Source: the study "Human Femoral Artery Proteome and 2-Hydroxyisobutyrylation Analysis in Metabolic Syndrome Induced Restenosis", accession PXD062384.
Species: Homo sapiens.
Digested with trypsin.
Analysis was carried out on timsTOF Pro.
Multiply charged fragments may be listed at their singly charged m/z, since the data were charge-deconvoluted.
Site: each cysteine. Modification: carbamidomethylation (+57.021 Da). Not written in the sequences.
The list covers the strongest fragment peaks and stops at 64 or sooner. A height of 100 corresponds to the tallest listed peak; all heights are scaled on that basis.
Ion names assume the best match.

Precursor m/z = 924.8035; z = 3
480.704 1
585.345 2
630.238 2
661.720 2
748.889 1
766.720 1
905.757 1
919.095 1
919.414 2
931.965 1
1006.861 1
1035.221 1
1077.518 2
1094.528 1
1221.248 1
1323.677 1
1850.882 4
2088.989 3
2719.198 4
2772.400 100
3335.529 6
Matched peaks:
748.889,b13 2+
1077.518,y10
1094.528,y20 2+
2088.989,y19
2772.400,prec
Peptide candidates:
* KTEIIVPEAEKEEAQTSGVQEAETR: low, 60%
Observed mass: 2771.389 Da